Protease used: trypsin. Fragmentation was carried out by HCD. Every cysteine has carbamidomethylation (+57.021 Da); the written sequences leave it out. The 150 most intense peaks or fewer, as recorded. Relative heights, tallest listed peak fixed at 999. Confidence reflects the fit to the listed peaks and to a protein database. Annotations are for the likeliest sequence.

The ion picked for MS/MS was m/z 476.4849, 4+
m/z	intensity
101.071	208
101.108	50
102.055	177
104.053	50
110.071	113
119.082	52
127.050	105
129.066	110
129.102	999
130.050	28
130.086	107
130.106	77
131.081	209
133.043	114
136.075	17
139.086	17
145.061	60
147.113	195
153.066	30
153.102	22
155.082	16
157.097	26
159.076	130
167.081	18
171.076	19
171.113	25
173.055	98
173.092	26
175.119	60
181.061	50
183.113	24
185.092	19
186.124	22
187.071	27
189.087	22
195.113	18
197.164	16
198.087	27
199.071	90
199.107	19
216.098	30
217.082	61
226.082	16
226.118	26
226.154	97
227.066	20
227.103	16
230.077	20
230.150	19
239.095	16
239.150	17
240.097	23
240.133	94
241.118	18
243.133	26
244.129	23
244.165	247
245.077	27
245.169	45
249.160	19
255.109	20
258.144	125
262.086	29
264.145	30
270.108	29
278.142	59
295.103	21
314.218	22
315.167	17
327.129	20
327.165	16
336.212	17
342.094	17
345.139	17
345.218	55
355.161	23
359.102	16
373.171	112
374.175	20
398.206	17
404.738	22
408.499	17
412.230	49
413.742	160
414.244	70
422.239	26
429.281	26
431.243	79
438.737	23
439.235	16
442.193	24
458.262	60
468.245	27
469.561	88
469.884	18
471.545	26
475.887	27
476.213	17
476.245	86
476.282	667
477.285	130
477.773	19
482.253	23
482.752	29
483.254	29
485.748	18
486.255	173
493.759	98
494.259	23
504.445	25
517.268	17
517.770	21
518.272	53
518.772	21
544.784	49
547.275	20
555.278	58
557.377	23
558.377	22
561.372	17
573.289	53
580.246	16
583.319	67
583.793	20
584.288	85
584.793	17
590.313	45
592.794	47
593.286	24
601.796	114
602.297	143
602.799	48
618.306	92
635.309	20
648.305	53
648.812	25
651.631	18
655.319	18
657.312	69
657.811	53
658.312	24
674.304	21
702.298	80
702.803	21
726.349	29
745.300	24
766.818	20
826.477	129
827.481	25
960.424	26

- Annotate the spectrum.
  147.11 y1, 244.17 y2, 429.28 y4, 557.38 y5, 826.48 y8, 413.74 y8^2, 493.76 y9^2, 601.80 y11^2, 258.14 b2, 373.17 b3, 486.26 b4, 573.29 b5, 129.10 y1-18, 130.09 y1-17, 226.15 y2-18, 404.74 y8-18^2, 592.79 y11-18^2, 593.29 y11-17^2, 657.31 y12-17^2, 240.13 b2-18, 241.12 b2-17, 355.16 b3-18, 468.25 b4-18, 555.28 b5-18, 278.14 b5-18^2, 101.11 a1, 230.15 a2, 458.26 a4, 270.11 internal-PGD, 314.22 internal-KGK, 327.13 internal-QDT-18, 345.14 internal-QDT, 398.21 internal-PGDK, 583.32 internal-PGDKGK, 101.07 Q immonium, 102.06 E immonium, 133.04 C(cam) immonium, 130.11 y1-18+i, 245.17 y2+i, 374.18 b3+i, 414.24 y8^2+i, 494.26 y9^2+i, 602.30 y11^2+i, 602.80 y11^2+2i, 657.81 y12-17^2+i, 658.31 y12-17^2+2i, 827.48 y8+i

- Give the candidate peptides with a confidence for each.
  KEDLSQDTCPGDKGKPK (prob. 99%)